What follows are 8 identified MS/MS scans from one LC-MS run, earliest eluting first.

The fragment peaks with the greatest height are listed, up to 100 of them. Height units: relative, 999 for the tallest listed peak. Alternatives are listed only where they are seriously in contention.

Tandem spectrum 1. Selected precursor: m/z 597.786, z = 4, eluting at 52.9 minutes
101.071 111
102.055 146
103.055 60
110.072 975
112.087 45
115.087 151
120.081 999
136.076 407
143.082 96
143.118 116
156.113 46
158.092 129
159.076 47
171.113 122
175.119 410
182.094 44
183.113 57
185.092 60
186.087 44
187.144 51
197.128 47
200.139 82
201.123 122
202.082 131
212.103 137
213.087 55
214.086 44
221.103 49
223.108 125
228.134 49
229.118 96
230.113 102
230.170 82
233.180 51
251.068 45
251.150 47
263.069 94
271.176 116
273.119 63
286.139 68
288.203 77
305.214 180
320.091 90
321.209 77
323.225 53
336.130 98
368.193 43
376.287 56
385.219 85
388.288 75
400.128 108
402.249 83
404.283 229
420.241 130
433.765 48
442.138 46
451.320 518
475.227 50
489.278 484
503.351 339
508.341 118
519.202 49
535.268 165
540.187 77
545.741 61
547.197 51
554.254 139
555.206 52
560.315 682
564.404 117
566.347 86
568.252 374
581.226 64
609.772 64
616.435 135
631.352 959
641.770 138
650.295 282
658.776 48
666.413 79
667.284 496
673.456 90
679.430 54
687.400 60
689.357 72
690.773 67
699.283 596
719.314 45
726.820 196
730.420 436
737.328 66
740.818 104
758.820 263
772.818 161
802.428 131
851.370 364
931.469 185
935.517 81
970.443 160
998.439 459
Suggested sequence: (tmtpro)-DDDSNFHM(ox)DFIVAASNLR selected as M+1 (confidence 99%)
Monoisotopic mass: 2386.1184 Da
Taxon: Homo sapiens
What each peak is:
immonium H	110.07
immonium R-NH3	112.09
internal-AA-CO	115.09
immonium F	120.08
internal-AA	143.08
internal-VA-CO	143.12
y1-NH3	158.09
internal-AS	159.08
internal-VA	171.11
y1	175.12
internal-NL-CO	200.14
internal-SN	202.08
internal-AAS-H2O	212.10
internal-NL	228.13
internal-AAS	230.11
internal-M(ox)D	263.07
y2-NH3	271.18
internal-ASN	273.12
y2	288.20
tag ion	305.21
y3-NH3	385.22
internal-HM(ox)D	400.13
y3	402.25
b1	420.24
y4	489.28
b2	535.27
internal-FHM(ox)D	547.20
y5	560.32
b7(2+)	568.25
y6	631.35
b8(2+)	641.77
b3	650.30
b9-NH3(2+)	690.77
b9(2+)	699.28
b4-H2O	719.31
y7	730.42
b4	737.33
b10(2+)	772.82
b5	851.37
a6	970.44
b6	998.44

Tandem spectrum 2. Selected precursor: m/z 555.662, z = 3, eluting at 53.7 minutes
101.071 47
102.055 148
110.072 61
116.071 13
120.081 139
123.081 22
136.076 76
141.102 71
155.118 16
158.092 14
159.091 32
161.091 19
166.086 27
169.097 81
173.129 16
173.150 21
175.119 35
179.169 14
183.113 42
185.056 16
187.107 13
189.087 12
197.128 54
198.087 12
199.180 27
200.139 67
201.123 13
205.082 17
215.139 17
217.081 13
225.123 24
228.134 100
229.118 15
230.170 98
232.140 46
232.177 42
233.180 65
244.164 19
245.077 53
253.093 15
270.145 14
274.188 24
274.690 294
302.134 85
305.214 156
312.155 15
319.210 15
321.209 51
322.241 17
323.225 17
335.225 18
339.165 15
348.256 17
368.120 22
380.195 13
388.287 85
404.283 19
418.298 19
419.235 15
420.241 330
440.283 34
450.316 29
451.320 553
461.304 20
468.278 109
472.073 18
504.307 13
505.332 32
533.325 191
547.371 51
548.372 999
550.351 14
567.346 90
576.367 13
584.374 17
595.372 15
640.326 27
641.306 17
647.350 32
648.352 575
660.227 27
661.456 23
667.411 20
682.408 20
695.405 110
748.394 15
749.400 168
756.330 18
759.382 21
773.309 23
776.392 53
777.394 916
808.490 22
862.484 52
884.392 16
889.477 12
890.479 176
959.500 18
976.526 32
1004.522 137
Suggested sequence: (tmtpro)-DIN(deam)ELNLPK(tmtpro) (confidence 99%)
Monoisotopic mass: 1663.9642 Da
Taxon: Homo sapiens
What each peak is:
immonium E	102.06
internal-LN-CO	200.14
internal-IN(deam)-CO	201.12
internal-N(deam)E-CO	217.08
internal-LN	228.13
internal-IN(deam)	229.12
internal-N(deam)E	245.08
y2(2+)	274.69
tag ion	305.21
b1	420.24
y1	451.32
a2	505.33
b2	533.33
y2	548.37
b3	648.35
y3	661.46
a4	749.40
b4-H2O	759.38
b4	777.39
a5	862.48
b5	890.48
a6	976.53
b6	1004.52

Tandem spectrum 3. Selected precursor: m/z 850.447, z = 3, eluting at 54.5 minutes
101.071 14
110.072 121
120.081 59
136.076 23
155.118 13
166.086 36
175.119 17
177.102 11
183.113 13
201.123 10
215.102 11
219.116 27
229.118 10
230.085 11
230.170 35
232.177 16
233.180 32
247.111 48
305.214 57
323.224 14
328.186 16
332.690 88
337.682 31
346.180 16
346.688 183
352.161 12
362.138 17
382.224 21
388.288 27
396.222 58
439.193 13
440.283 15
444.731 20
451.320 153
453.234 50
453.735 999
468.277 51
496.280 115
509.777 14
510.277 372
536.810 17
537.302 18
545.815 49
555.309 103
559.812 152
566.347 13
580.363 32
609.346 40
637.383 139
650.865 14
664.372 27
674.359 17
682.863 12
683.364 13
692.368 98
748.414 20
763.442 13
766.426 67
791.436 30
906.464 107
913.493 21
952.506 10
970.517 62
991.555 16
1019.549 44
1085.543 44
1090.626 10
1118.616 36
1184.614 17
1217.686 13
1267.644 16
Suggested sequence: (tmtpro)-YSHVDLVVM(ox)VDGFEGEK(tmtpro) selected as M+1 (confidence 99%)
Monoisotopic mass: 2547.3176 Da
Taxon: Homo sapiens
What each peak is:
immonium H	110.07
immonium F	120.08
immonium Y	136.08
internal-DL-CO	201.12
internal-VD	215.10
internal-VM(ox)-CO	219.12
internal-DL	229.12
internal-VM(ox)	247.11
tag ion	305.21
internal-VDL	328.19
b3-H2O(2+)	337.68
internal-VVM(ox)	346.18
b3(2+)	346.69
internal-HVD	352.16
internal-M(ox)VD	362.14
b4(2+)	396.22
internal-SHVD	439.19
a1	440.28
b5-H2O(2+)	444.73
y1	451.32
b5(2+)	453.74
b1	468.28
b6(2+)	510.28
b2-H2O	537.30
b2	555.31
b7(2+)	559.81
y2	580.36
b8(2+)	609.35
y3	637.38
a3	664.37
b3-H2O	674.36
b9(2+)	682.86
b9(2+)+i	683.36
b3	692.37
y4-H2O	748.41
a4	763.44
y4	766.43
b4	791.44
b5	906.46
y5	913.49
y6-H2O	952.51
y6	970.52
a6	991.56
b6	1019.55
y7	1085.54
a7	1090.63
b7	1118.62
y8	1184.61
b8	1217.69
y9-CH4SO	1267.64

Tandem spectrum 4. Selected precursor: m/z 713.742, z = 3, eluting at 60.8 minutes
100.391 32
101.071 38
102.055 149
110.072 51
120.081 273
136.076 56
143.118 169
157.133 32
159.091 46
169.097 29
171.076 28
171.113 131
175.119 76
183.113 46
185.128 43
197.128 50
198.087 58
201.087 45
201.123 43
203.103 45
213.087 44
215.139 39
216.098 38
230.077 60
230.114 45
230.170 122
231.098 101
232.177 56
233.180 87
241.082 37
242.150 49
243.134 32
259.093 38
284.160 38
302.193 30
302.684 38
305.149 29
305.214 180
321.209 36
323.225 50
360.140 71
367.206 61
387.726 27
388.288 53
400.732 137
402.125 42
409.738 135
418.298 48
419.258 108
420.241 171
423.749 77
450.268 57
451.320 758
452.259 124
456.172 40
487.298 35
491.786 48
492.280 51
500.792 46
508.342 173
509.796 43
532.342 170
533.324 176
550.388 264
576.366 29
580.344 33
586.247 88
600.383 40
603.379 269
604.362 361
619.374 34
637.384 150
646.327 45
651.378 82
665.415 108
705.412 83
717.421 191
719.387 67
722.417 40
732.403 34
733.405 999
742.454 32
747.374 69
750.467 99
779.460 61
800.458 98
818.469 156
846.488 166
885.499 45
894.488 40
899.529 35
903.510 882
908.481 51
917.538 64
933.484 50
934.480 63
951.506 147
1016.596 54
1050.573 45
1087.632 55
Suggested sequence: (tmtpro)-NLANTVTEEILE(cam)K(tmtpro) (confidence 90%)
Monoisotopic mass: 2138.2080 Da
Taxon: Homo sapiens
What each peak is:
immonium E	102.06
tag ion	305.21
internal-TEE	360.14
b1	419.26
y1	451.32
b2	532.34
b3	603.38
y2-H2O	619.37
y2	637.38
b4	717.42
y3	750.47
b5-H2O	800.46
b5	818.47
b6-H2O	899.53
b6	917.54

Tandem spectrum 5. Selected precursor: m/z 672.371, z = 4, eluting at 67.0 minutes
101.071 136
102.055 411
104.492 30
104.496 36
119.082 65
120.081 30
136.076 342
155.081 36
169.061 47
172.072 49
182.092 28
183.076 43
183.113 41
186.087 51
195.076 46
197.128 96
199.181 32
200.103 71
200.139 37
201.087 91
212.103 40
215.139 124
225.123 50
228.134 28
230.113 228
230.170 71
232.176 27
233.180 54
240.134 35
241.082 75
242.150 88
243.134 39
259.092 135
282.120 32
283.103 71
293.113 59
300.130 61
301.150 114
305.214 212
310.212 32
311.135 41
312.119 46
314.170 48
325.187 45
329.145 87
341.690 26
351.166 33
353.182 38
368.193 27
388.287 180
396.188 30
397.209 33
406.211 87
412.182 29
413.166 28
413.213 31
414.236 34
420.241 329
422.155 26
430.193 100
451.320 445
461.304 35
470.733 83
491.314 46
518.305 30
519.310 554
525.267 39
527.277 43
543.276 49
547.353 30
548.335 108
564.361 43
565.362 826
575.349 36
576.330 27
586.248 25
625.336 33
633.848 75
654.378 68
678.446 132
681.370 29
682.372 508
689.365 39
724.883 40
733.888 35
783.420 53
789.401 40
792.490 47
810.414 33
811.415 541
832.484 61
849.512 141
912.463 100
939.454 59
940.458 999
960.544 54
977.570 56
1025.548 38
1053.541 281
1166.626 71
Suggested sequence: (tmtpro)-DVYEELLTQAEIQGNINK(tmtpro) selected as M+1 (confidence 99%)
Monoisotopic mass: 2684.4518 Da
Taxon: Homo sapiens
What each peak is:
immonium Q	101.07
immonium E	102.06
immonium Y	136.08
internal-GN	172.07
internal-AE-H2O	183.08
internal-QG	186.09
internal-LT-H2O	197.13
internal-QA	200.10
internal-NI-CO	200.14
internal-AE	201.09
internal-TQ-H2O	212.10
internal-LT	215.14
internal-EL-H2O	225.12
internal-NI	228.13
internal-TQ	230.11
internal-EE-H2O	241.08
internal-IQ	242.15
internal-EL	243.13
internal-EE	259.09
internal-YE	293.11
internal-QGN	300.13
internal-TQA	301.15
tag ion	305.21
internal-QAE-H2O	311.14
internal-AEI	314.17
internal-QAE	329.15
internal-IQGN	413.21
internal-LTQA	414.24
b1	420.24
internal-YEE	422.16
internal-TQAE	430.19
y1	451.32
a2	491.31
b2	519.31
y2-H2O	547.35
y2-NH3	548.34
y2	565.36
a3	654.38
y3	678.45
b3	682.37
a4	783.42
y4	792.49
b4	811.42
y5-NH3	832.48
y5	849.51
a5	912.46
b5	940.46
y6-NH3	960.54
y6	977.57
a6	1025.55
b6	1053.54
b7	1166.63

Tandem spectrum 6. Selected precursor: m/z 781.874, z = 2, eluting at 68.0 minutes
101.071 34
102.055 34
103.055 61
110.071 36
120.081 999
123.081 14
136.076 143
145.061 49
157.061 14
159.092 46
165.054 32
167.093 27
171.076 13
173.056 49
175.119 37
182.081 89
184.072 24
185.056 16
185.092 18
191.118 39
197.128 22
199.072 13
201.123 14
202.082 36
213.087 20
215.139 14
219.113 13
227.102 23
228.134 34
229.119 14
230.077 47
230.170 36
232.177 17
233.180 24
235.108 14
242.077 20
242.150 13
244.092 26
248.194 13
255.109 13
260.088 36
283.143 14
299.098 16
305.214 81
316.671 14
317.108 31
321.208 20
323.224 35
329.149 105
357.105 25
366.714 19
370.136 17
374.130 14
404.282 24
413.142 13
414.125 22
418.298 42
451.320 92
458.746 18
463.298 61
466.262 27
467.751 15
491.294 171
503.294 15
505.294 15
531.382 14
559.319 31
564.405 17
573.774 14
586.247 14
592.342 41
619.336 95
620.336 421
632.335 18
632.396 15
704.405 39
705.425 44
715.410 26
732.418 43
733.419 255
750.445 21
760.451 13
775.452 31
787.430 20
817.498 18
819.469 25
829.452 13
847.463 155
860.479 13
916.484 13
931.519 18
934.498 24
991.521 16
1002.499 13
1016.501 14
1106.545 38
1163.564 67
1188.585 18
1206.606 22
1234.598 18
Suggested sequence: (tmtpro)-WELNSGDGAFY (confidence 99%)
Monoisotopic mass: 1561.7374 Da
Taxon: Homo sapiens
What each peak is:
immonium E	102.06
immonium F	120.08
immonium Y	136.08
internal-SG	145.06
immonium W	159.09
internal-GD	173.06
y1	182.08
internal-NS-H2O	184.07
internal-AF-CO	191.12
internal-NS	202.08
internal-AF	219.11
internal-LN	228.13
internal-GDG	230.08
internal-SGD-H2O	242.08
internal-DGA	244.09
internal-SGD	260.09
tag ion	305.21
internal-SGDG	317.11
y2	329.15
internal-NSGD	374.13
a1	463.30
b1	491.29
a2	592.34
b2	620.34
a3	705.43
b3-H2O	715.41
b3	733.42
a4	819.47
b4-H2O	829.45
b4	847.46
b5-H2O	916.48
b5	934.50
b6	991.52
b7	1106.55
b8	1163.56
a9	1206.61
b9	1234.60

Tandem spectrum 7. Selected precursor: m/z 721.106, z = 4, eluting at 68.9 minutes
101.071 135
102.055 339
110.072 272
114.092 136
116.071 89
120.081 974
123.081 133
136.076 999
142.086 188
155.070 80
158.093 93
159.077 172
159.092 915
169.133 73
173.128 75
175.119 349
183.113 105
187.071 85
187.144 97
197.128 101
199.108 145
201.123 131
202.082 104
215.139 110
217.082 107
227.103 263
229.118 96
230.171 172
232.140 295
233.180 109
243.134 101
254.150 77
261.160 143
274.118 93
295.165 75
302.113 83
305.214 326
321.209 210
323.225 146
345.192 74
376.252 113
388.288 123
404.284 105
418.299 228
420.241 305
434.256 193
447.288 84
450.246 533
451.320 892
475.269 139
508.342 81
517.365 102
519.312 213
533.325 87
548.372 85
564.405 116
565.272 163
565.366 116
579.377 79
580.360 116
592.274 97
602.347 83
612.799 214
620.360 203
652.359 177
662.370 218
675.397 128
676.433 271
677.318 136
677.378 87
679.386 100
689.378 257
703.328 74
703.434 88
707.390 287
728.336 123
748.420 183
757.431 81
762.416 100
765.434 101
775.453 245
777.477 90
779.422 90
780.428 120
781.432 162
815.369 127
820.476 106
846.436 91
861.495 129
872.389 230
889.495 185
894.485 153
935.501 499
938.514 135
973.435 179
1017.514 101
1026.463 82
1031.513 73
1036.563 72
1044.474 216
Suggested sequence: (tmtpro)-DVTSLDWNSEGTLLATGSYDGFAR selected as M+2 (confidence 98%)
Monoisotopic mass: 2878.3946 Da
Taxon: Homo sapiens
What each peak is:
immonium E	102.06
immonium F	120.08
immonium Y	136.08
y1-NH3	158.09
immonium W	159.09
y1	175.12
tag ion	305.21
b1	420.24
y4	450.25
b2	519.31
y5	565.27
b3-H2O	602.35
b3	620.36
b4-H2O	689.38
b4	707.39
y6	728.34
y7	815.37
b5	820.48
y8	872.39
b6	935.50
y9	973.44
y10-H2O	1026.46
y10	1044.47

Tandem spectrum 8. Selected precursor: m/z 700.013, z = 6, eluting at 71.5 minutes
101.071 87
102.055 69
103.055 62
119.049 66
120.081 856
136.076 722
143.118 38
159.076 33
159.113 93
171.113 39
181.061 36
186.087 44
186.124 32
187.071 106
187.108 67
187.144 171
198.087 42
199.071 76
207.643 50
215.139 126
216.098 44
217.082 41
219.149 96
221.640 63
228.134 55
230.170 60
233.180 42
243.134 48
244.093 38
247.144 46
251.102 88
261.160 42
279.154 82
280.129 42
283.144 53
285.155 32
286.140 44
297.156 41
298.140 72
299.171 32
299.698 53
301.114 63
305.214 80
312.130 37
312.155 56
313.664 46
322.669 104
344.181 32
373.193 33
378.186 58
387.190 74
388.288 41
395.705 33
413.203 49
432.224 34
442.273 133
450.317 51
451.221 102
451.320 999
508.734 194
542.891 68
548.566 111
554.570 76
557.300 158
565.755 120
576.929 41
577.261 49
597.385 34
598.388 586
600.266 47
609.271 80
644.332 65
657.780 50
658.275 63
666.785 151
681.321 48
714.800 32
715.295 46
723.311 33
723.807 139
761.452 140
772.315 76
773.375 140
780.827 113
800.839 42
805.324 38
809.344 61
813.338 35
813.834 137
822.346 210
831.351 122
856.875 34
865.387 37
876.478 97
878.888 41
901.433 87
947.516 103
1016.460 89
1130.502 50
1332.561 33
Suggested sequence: (tmtpro)-HDSEQDNSDNNTIFVQGLGENVTIESVADYFK(tmtpro) selected as M+1 (confidence 98%)
Monoisotopic mass: 4193.0322 Da
Taxon: Homo sapiens
What each peak is:
immonium Q	101.07
immonium E	102.06
immonium F	120.08
immonium Y	136.08
internal-GL-CO	143.12
internal-GE-CO	159.08
internal-SV-CO	159.11
internal-GL	171.11
internal-QG	186.09
internal-GE	187.07
internal-SV	187.11
internal-TI-CO	187.14
internal-NT-H2O	198.09
internal-SE-H2O	199.07
internal-TI	215.14
internal-NT	216.10
internal-SE	217.08
internal-FV-CO	219.15
b1(2+)	221.64
internal-VQ	228.13
internal-IE	243.13
internal-QD	244.09
internal-FV	247.14
internal-IF	261.16
b2(2+)	279.15
internal-VQG	285.16
internal-VAD	286.14
internal-QGL	299.17
y2(2+)	299.70
internal-GEN	301.11
tag ion	305.21
b3-H2O(2+)	313.66
b3(2+)	322.67
internal-TIE	344.18
b4-H2O(2+)	378.19
b4(2+)	387.19
internal-FVQG	432.22
b1	442.27
b5(2+)	451.22
y1	451.32
b6(2+)	508.73
b2	557.30
b7(2+)	565.76
y2	598.39
b8-H2O(2+)	600.27
b8(2+)	609.27
b3	644.33
b9-H2O(2+)	657.78
b9-NH3(2+)	658.28
b9(2+)	666.79
b10-H2O(2+)	714.80
b10-NH3(2+)	715.30
b10(2+)	723.81
y3	761.45
b11-NH3(2+)	772.32
b4	773.38
b11(2+)	780.83
b12-H2O(2+)	822.35
b12(2+)	831.35
y4	876.48
b13-H2O(2+)	878.89
b5	901.43
y5	947.52
b6	1016.46
b7	1130.50
b9	1332.56

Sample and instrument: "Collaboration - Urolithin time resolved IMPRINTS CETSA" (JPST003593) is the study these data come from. The sample is from Homo sapiens. The sample: strain: HEK293; material: cells; fraction: 8. Digestion protease: trypsin. Mass spectrometer Q Exactive, fragmentation HCD.